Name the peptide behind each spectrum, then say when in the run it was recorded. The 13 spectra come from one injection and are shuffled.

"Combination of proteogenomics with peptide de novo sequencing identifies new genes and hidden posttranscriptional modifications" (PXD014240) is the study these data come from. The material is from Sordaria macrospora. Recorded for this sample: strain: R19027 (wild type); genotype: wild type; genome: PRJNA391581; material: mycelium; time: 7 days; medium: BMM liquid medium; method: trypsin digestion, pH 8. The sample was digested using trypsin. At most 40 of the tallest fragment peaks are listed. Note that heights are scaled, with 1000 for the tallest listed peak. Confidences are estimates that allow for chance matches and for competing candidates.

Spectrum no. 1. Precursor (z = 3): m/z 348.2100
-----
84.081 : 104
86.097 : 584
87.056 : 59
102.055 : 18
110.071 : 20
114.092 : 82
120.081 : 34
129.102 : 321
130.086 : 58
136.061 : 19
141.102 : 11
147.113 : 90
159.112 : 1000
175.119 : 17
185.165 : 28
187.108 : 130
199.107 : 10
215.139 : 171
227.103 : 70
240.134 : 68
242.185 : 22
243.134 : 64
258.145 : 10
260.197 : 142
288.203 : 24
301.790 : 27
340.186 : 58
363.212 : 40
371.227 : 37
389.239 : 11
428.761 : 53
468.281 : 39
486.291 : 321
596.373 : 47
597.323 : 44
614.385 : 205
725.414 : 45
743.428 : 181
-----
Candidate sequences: {"SVIEKPELK": "99%"}
Peak assignments:
-----
84.081 : 104 imm K-17
86.097 : 584 imm L/I
87.056 : 59 unknown
102.055 : 18 imm E
110.071 : 20 unknown
114.092 : 82 unknown
120.081 : 34 unknown
129.102 : 321 y1-18
130.086 : 58 y1-17
136.061 : 19 unknown
141.102 : 11 unknown
147.113 : 90 y1
159.112 : 1000 a2
175.119 : 17 unknown
185.165 : 28 unknown
187.108 : 130 b2
199.107 : 10 internal-PE-28
215.139 : 171 internal-IE-28
227.103 : 70 internal-PE
240.134 : 68 internal-EK-18
242.185 : 22 y2-18
243.134 : 64 internal-IE
258.145 : 10 internal-EK
260.197 : 142 y2
288.203 : 24 unknown
301.790 : 27 unknown
340.186 : 58 internal-PEL
363.212 : 40 y6-18^2
371.227 : 37 y3-18
389.239 : 11 y3
428.761 : 53 y7^2
468.281 : 39 y4-18
486.291 : 321 y4
596.373 : 47 y5-18
597.323 : 44 unknown
614.385 : 205 y5
725.414 : 45 y6-18
743.428 : 181 y6
-----
tR = 16.6 min

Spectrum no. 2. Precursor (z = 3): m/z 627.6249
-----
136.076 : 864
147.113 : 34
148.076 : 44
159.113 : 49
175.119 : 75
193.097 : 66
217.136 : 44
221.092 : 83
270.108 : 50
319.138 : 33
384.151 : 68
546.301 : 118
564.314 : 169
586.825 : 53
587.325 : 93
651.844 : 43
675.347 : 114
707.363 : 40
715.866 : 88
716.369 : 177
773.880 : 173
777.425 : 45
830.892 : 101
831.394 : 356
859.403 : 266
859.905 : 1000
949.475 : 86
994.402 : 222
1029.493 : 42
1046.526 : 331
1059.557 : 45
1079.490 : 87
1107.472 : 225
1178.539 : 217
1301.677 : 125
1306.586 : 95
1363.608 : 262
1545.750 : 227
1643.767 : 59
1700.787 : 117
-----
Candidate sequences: {"YGDDEELREVESNAVR": "99%"}
Peak assignments:
-----
136.076 : 864 imm Y
147.113 : 34 unknown
148.076 : 44 unknown
159.113 : 49 unknown
175.119 : 75 y1
193.097 : 66 a2
217.136 : 44 unknown
221.092 : 83 b2
270.108 : 50 unknown
319.138 : 33 unknown
384.151 : 68 unknown
546.301 : 118 y5
564.314 : 169 unknown
586.825 : 53 y10^2
587.325 : 93 unknown
651.844 : 43 unknown
675.347 : 114 y6
707.363 : 40 unknown
715.866 : 88 y12^2
716.369 : 177 unknown
773.880 : 173 unknown
777.425 : 45 unknown
830.892 : 101 y14^2
831.394 : 356 unknown
859.403 : 266 y15^2
859.905 : 1000 unknown
949.475 : 86 unknown
994.402 : 222 unknown
1029.493 : 42 unknown
1046.526 : 331 unknown
1059.557 : 45 y9
1079.490 : 87 unknown
1107.472 : 225 unknown
1178.539 : 217 unknown
1301.677 : 125 y11
1306.586 : 95 unknown
1363.608 : 262 unknown
1545.750 : 227 y13
1643.767 : 59 unknown
1700.787 : 117 y15-17
-----
Probable second peptide in the scan: SVEM(+15.99)HHEQLAQGVPGDNVGFNVK (4+, m/z 627.80): y1 147.113, y5 564.314, y7 777.425, y9 949.475, b8 994.402, y10 1046.526, b11 1306.586, b12 1363.608
tR = 40.5 min

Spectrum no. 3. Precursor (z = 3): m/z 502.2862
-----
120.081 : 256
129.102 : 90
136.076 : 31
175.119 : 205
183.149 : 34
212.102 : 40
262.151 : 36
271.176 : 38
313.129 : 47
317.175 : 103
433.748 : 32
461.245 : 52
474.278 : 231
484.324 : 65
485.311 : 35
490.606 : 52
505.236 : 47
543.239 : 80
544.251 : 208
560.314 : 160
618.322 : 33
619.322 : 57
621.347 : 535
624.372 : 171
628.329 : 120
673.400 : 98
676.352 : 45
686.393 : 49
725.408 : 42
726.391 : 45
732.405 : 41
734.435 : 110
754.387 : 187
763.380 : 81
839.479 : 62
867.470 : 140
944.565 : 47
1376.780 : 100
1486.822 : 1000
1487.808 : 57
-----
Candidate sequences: {"QEFRPLLFGNKR": "99%"}
Peak assignments:
-----
120.081 : 256 imm F
129.102 : 90 unknown
136.076 : 31 unknown
175.119 : 205 y1
183.149 : 34 unknown
212.102 : 40 unknown
262.151 : 36 unknown
271.176 : 38 unknown
313.129 : 47 unknown
317.175 : 103 unknown
433.748 : 32 b7-18^2
461.245 : 52 unknown
474.278 : 231 y4
484.324 : 65 unknown
485.311 : 35 unknown
490.606 : 52 unknown
505.236 : 47 unknown
543.239 : 80 unknown
544.251 : 208 b4-17
560.314 : 160 unknown
618.322 : 33 unknown
619.322 : 57 unknown
621.347 : 535 y5
624.372 : 171 y10^2
628.329 : 120 unknown
673.400 : 98 unknown
676.352 : 45 unknown
686.393 : 49 unknown
725.408 : 42 unknown
726.391 : 45 unknown
732.405 : 41 unknown
734.435 : 110 y6
754.387 : 187 b6-17
763.380 : 81 unknown
839.479 : 62 unknown
867.470 : 140 b7-17
944.565 : 47 y8
1376.780 : 100 y11
1486.822 : 1000 unknown
1487.808 : 57 unknown
-----
tR = 34.0 min

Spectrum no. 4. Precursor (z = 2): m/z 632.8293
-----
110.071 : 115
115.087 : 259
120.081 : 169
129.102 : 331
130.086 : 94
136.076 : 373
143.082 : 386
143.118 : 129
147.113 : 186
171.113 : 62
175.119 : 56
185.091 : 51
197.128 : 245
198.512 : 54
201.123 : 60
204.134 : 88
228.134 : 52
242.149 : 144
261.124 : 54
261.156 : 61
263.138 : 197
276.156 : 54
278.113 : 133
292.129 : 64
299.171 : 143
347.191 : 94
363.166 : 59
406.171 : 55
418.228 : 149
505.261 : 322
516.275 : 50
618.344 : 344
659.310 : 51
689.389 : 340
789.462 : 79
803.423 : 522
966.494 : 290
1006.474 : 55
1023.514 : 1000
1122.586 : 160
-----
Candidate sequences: {"AAVGYNALSAAEK": "99%"}
Peak assignments:
-----
110.071 : 115 unknown
115.087 : 259 a2
120.081 : 169 unknown
129.102 : 331 y1-18
130.086 : 94 y1-17
136.076 : 373 imm Y
143.082 : 386 b2
143.118 : 129 internal-AV-28
147.113 : 186 y1
171.113 : 62 internal-AV
175.119 : 56 unknown
185.091 : 51 unknown
197.128 : 245 unknown
198.512 : 54 unknown
201.123 : 60 internal-LS
204.134 : 88 unknown
228.134 : 52 internal-AVG
242.149 : 144 b3
261.124 : 54 unknown
261.156 : 61 unknown
263.138 : 197 unknown
276.156 : 54 y2
278.113 : 133 internal-YN
292.129 : 64 unknown
299.171 : 143 b4
347.191 : 94 y3
363.166 : 59 unknown
406.171 : 55 internal-GYNA
418.228 : 149 y4
505.261 : 322 y5
516.275 : 50 unknown
618.344 : 344 y6
659.310 : 51 unknown
689.389 : 340 y7
789.462 : 79 unknown
803.423 : 522 y8
966.494 : 290 y9
1006.474 : 55 y10-17
1023.514 : 1000 y10
1122.586 : 160 y11
-----
tR = 32.7 min

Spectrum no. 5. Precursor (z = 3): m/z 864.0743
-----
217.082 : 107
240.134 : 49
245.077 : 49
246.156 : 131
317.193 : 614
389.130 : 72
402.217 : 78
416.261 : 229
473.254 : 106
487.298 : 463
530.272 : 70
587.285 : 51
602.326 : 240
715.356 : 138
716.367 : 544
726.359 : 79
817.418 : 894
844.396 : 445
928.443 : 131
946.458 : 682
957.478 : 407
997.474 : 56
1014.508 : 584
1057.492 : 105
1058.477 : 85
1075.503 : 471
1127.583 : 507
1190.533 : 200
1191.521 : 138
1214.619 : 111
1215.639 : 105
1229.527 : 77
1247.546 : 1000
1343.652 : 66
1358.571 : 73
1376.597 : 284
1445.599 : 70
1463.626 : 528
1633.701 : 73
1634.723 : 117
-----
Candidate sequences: {"KC(+57.02)IAGGQELGLSEGDEETNDAVAAR": "99%"}
Peak assignments:
-----
217.082 : 107 internal-SE
240.134 : 49 unknown
245.077 : 49 internal-DE
246.156 : 131 y2
317.193 : 614 y3
389.130 : 72 internal-SEGD
402.217 : 78 b3
416.261 : 229 y4
473.254 : 106 b4
487.298 : 463 y5
530.272 : 70 b5
587.285 : 51 unknown
602.326 : 240 y6
715.356 : 138 b7
716.367 : 544 y7
726.359 : 79 unknown
817.418 : 894 y8
844.396 : 445 b8
928.443 : 131 y9-18
946.458 : 682 y9
957.478 : 407 b9
997.474 : 56 b10-17
1014.508 : 584 b10
1057.492 : 105 y10-18
1058.477 : 85 y10-17
1075.503 : 471 y10
1127.583 : 507 b11
1190.533 : 200 y11
1191.521 : 138 unknown
1214.619 : 111 b12
1215.639 : 105 unknown
1229.527 : 77 y12-18
1247.546 : 1000 y12
1343.652 : 66 b13
1358.571 : 73 y13-18
1376.597 : 284 y13
1445.599 : 70 y14-18
1463.626 : 528 y14
1633.701 : 73 unknown
1634.723 : 117 unknown
-----
tR = 38.1 min

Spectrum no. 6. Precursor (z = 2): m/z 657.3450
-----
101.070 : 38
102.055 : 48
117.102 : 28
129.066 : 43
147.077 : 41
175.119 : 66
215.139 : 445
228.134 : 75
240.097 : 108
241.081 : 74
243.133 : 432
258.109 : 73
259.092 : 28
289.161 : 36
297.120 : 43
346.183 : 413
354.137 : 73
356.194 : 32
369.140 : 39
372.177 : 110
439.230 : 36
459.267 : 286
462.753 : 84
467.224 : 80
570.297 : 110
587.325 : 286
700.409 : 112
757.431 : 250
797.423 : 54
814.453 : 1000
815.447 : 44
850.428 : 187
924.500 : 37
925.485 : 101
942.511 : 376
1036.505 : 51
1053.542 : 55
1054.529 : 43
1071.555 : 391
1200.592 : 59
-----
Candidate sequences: {"LEEQGGLQIGNR": "99%"}
Peak assignments:
-----
101.070 : 38 imm Q
102.055 : 48 imm E
117.102 : 28 unknown
129.066 : 43 unknown
147.077 : 41 unknown
175.119 : 66 y1
215.139 : 445 a2
228.134 : 75 internal-GGL
240.097 : 108 internal-EQ-18
241.081 : 74 internal-EE-18
243.133 : 432 b2
258.109 : 73 internal-EQ
259.092 : 28 internal-EE
289.161 : 36 y2
297.120 : 43 unknown
346.183 : 413 y3
354.137 : 73 unknown
356.194 : 32 internal-QGGL
369.140 : 39 unknown
372.177 : 110 b3
439.230 : 36 unknown
459.267 : 286 y4
462.753 : 84 unknown
467.224 : 80 unknown
570.297 : 110 y5-17
587.325 : 286 y5
700.409 : 112 y6
757.431 : 250 y7
797.423 : 54 y8-17
814.453 : 1000 y8
815.447 : 44 unknown
850.428 : 187 unknown
924.500 : 37 unknown
925.485 : 101 y9-17
942.511 : 376 y9
1036.505 : 51 unknown
1053.542 : 55 y10-18
1054.529 : 43 y10-17
1071.555 : 391 y10
1200.592 : 59 y11
-----
tR = 29.9 min

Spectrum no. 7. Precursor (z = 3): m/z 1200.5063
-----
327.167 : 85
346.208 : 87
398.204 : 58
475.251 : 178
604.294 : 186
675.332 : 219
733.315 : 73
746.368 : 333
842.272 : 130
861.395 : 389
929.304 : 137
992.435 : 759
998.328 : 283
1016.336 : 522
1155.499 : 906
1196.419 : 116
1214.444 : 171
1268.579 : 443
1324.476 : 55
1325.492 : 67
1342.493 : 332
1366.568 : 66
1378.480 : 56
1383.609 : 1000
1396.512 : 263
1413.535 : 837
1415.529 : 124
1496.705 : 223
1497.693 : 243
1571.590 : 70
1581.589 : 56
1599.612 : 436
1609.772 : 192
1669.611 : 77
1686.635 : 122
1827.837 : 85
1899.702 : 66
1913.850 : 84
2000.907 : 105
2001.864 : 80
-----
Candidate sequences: {"NGEEC(+57.02)HDSSPTQAWSSGC(+57.02)LIDLYMDAAEEQAK": "99%"}
Peak assignments:
-----
327.167 : 85 internal-PTQ
346.208 : 87 y3
398.204 : 58 internal-PTQA
475.251 : 178 y4
604.294 : 186 y5
675.332 : 219 y6
733.315 : 73 unknown
746.368 : 333 y7
842.272 : 130 b7
861.395 : 389 y8
929.304 : 137 b8
992.435 : 759 y9
998.328 : 283 b9-18
1016.336 : 522 b9
1155.499 : 906 y10
1196.419 : 116 b11-18
1214.444 : 171 b11
1268.579 : 443 y11
1324.476 : 55 b12-18
1325.492 : 67 unknown
1342.493 : 332 b12
1366.568 : 66 unknown
1378.480 : 56 unknown
1383.609 : 1000 y12
1396.512 : 263 b13-17
1413.535 : 837 b13
1415.529 : 124 unknown
1496.705 : 223 y13
1497.693 : 243 unknown
1571.590 : 70 unknown
1581.589 : 56 b14-18
1599.612 : 436 b14
1609.772 : 192 y14
1669.611 : 77 b15-17
1686.635 : 122 b15
1827.837 : 85 unknown
1899.702 : 66 unknown
1913.850 : 84 y17
2000.907 : 105 y18
2001.864 : 80 unknown
-----
tR = 84.1 min

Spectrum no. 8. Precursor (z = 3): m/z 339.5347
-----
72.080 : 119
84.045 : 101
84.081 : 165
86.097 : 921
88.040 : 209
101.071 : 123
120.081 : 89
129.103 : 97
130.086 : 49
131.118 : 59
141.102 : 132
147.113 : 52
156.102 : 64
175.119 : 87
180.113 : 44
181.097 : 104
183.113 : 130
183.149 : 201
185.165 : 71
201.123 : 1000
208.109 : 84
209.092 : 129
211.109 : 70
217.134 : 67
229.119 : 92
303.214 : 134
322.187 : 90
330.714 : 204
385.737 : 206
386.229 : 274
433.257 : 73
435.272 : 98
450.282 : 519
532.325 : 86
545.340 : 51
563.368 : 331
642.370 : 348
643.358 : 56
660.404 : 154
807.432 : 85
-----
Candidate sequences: {"DLQPIFRK": "99%"}
Peak assignments:
-----
72.080 : 119 unknown
84.045 : 101 imm Q-17
84.081 : 165 imm K-17
86.097 : 921 imm L/I
88.040 : 209 a1
101.071 : 123 imm Q
120.081 : 89 imm F
129.103 : 97 y1-18
130.086 : 49 y1-17
131.118 : 59 unknown
141.102 : 132 unknown
147.113 : 52 y1
156.102 : 64 unknown
175.119 : 87 unknown
180.113 : 44 unknown
181.097 : 104 unknown
183.113 : 130 unknown
183.149 : 201 unknown
185.165 : 71 unknown
201.123 : 1000 a2
208.109 : 84 unknown
209.092 : 129 unknown
211.109 : 70 b2-18
217.134 : 67 y3-17^2
229.119 : 92 b2
303.214 : 134 y2
322.187 : 90 unknown
330.714 : 204 y5^2
385.737 : 206 unknown
386.229 : 274 y6-17^2
433.257 : 73 y3-17
435.272 : 98 unknown
450.282 : 519 y3
532.325 : 86 unknown
545.340 : 51 unknown
563.368 : 331 y4
642.370 : 348 unknown
643.358 : 56 unknown
660.404 : 154 unknown
807.432 : 85 unknown
-----
tR = 30.4 min

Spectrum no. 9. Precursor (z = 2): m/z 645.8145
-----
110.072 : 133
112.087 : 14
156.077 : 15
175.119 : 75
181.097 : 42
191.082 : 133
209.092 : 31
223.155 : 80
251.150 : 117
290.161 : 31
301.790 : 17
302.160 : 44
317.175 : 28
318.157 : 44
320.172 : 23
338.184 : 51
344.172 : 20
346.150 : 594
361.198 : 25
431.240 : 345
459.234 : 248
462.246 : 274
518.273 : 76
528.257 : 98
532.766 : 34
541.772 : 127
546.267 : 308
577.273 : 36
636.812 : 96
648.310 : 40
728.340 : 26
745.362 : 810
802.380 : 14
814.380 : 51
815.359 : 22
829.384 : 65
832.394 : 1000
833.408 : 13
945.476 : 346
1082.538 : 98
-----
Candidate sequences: {"(-17.03)-QPHLSPADTWR": "99%"}
Peak assignments:
-----
110.072 : 133 imm H
112.087 : 14 imm R-17
156.077 : 15 unknown
175.119 : 75 y1
181.097 : 42 a2
191.082 : 133 b2-18
209.092 : 31 b2
223.155 : 80 internal-HL-28
251.150 : 117 internal-HL
290.161 : 31 unknown
301.790 : 17 unknown
302.160 : 44 unknown
317.175 : 28 unknown
318.157 : 44 a3
320.172 : 23 internal-HLS-18
338.184 : 51 internal-HLS
344.172 : 20 y2-17
346.150 : 594 b3
361.198 : 25 y2
431.240 : 345 a4
459.234 : 248 b4
462.246 : 274 y3
518.273 : 76 a5
528.257 : 98 b5-18
532.766 : 34 y9-18^2
541.772 : 127 y9^2
546.267 : 308 b5
577.273 : 36 y4
636.812 : 96 p-18^2
648.310 : 40 y5
728.340 : 26 y6-17
745.362 : 810 y6
802.380 : 14 unknown
814.380 : 51 y7-18
815.359 : 22 unknown
829.384 : 65 b8
832.394 : 1000 y7
833.408 : 13 unknown
945.476 : 346 y8
1082.538 : 98 y9
-----
tR = 45.8 min

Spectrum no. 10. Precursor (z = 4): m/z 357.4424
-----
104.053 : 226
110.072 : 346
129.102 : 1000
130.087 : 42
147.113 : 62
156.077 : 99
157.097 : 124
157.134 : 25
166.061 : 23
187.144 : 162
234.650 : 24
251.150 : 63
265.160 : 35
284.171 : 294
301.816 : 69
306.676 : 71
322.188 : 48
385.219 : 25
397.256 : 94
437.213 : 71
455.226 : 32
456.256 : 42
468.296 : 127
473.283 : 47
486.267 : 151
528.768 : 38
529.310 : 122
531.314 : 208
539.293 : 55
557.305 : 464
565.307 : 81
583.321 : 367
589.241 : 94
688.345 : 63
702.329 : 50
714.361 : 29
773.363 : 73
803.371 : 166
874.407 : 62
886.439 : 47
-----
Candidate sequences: {"GVTIRDAMDAIHK": "99%"}
Peak assignments:
-----
104.053 : 226 imm M
110.072 : 346 imm H
129.102 : 1000 a2
130.087 : 42 y1-17
147.113 : 62 y1
156.077 : 99 unknown
157.097 : 124 b2
157.134 : 25 unknown
166.061 : 23 unknown
187.144 : 162 unknown
234.650 : 24 y4^2
251.150 : 63 internal-IH
265.160 : 35 unknown
284.171 : 294 y2
301.816 : 69 unknown
306.676 : 71 unknown
322.188 : 48 internal-AIH
385.219 : 25 internal-IRD
397.256 : 94 y3
437.213 : 71 internal-DAIH
455.226 : 32 unknown
456.256 : 42 internal-IRDA
468.296 : 127 y4
473.283 : 47 unknown
486.267 : 151 internal-TIRD
528.768 : 38 y9^2
529.310 : 122 unknown
531.314 : 208 unknown
539.293 : 55 unknown
557.305 : 464 unknown
565.307 : 81 y5-18
583.321 : 367 y5
589.241 : 94 unknown
688.345 : 63 unknown
702.329 : 50 unknown
714.361 : 29 y6
773.363 : 73 unknown
803.371 : 166 unknown
874.407 : 62 unknown
886.439 : 47 unknown
-----
tR = 36.7 min

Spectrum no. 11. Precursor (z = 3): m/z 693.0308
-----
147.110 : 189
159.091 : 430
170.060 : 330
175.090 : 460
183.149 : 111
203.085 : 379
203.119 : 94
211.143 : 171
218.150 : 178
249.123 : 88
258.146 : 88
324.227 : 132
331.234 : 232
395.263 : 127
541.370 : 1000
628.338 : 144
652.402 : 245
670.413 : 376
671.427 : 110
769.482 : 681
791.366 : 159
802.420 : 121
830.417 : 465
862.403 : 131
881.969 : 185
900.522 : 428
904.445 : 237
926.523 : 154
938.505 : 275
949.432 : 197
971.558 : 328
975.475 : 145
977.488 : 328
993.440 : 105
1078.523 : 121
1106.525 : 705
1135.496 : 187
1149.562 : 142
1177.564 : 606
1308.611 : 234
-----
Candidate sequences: {"AMITRQEFEAMVEPLLAK": "99%"}
Peak assignments:
-----
147.110 : 189 y1
159.091 : 430 unknown
170.060 : 330 unknown
175.090 : 460 a2
183.149 : 111 internal-PL-28
203.085 : 379 b2
203.119 : 94 unknown
211.143 : 171 internal-PL
218.150 : 178 y2
249.123 : 88 unknown
258.146 : 88 unknown
324.227 : 132 internal-PLL
331.234 : 232 y3
395.263 : 127 internal-PLLA
541.370 : 1000 y5
628.338 : 144 unknown
652.402 : 245 y6-18
670.413 : 376 y6
671.427 : 110 unknown
769.482 : 681 y7
791.366 : 159 unknown
802.420 : 121 a7
830.417 : 465 b7
862.403 : 131 unknown
881.969 : 185 unknown
900.522 : 428 y8
904.445 : 237 unknown
926.523 : 154 unknown
938.505 : 275 unknown
949.432 : 197 unknown
971.558 : 328 y9
975.475 : 145 unknown
977.488 : 328 b8
993.440 : 105 unknown
1078.523 : 121 unknown
1106.525 : 705 b9
1135.496 : 187 unknown
1149.562 : 142 unknown
1177.564 : 606 b10
1308.611 : 234 b11
-----
tR = 80.1 min

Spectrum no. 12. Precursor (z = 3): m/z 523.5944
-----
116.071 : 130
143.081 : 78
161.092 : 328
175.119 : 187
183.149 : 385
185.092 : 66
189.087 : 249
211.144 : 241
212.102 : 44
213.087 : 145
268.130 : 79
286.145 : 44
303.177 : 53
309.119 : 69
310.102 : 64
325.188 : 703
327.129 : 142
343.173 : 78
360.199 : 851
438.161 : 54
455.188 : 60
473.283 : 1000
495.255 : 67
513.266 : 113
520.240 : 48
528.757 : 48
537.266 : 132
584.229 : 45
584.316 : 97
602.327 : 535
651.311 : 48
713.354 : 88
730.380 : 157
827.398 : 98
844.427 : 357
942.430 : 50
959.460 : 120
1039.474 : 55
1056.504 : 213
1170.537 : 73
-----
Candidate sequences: {"TSPINPDNQELGQR": "99%"}
Peak assignments:
-----
116.071 : 130 unknown
143.081 : 78 unknown
161.092 : 328 a2
175.119 : 187 y1
183.149 : 385 internal-PI-28
185.092 : 66 internal-SP
189.087 : 249 b2
211.144 : 241 internal-PI
212.102 : 44 internal-NP
213.087 : 145 internal-PD
268.130 : 79 b3-18
286.145 : 44 unknown
303.177 : 53 y2
309.119 : 69 unknown
310.102 : 64 unknown
325.188 : 703 internal-PIN
327.129 : 142 internal-NPD
343.173 : 78 y3-17
360.199 : 851 y3
438.161 : 54 unknown
455.188 : 60 internal-PDNQ
473.283 : 1000 y4
495.255 : 67 b5-18
513.266 : 113 b5
520.240 : 48 y9-17^2
528.757 : 48 y9^2
537.266 : 132 internal-PINPD
584.229 : 45 internal-PDNQE
584.316 : 97 y5-18
602.327 : 535 y5
651.311 : 48 internal-PINPDN
713.354 : 88 y6-17
730.380 : 157 y6
827.398 : 98 y7-17
844.427 : 357 y7
942.430 : 50 y8-17
959.460 : 120 y8
1039.474 : 55 y9-17
1056.504 : 213 y9
1170.537 : 73 unknown
-----
tR = 28.5 min

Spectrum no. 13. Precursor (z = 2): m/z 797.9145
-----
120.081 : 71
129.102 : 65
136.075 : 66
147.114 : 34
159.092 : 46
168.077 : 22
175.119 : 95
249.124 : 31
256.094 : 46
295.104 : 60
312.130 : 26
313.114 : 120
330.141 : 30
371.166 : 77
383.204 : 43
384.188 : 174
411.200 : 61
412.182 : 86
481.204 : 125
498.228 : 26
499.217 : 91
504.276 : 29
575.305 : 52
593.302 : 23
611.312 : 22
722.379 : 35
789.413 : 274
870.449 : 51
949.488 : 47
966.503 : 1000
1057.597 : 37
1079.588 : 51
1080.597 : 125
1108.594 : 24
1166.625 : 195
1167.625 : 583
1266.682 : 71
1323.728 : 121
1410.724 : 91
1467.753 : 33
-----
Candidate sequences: {"QGSGVSLPFFASLER": "99%"}
Peak assignments:
-----
120.081 : 71 imm F
129.102 : 65 unknown
136.075 : 66 unknown
147.114 : 34 unknown
159.092 : 46 unknown
168.077 : 22 b2-18
175.119 : 95 y1
249.124 : 31 unknown
256.094 : 46 b3-17
295.104 : 60 unknown
312.130 : 26 b4-18
313.114 : 120 b4-17
330.141 : 30 b4
371.166 : 77 unknown
383.204 : 43 unknown
384.188 : 174 unknown
411.200 : 61 b5-18
412.182 : 86 b5-17
481.204 : 125 unknown
498.228 : 26 b6-18
499.217 : 91 b6-17
504.276 : 29 y4
575.305 : 52 y5
593.302 : 23 unknown
611.312 : 22 b7-18
722.379 : 35 y6
789.413 : 274 p-17^2
870.449 : 51 unknown
949.488 : 47 y8-17
966.503 : 1000 y8
1057.597 : 37 unknown
1079.588 : 51 y9
1080.597 : 125 unknown
1108.594 : 24 unknown
1166.625 : 195 y10
1167.625 : 583 unknown
1266.682 : 71 unknown
1323.728 : 121 unknown
1410.724 : 91 unknown
1467.753 : 33 unknown
-----
tR = 81.7 min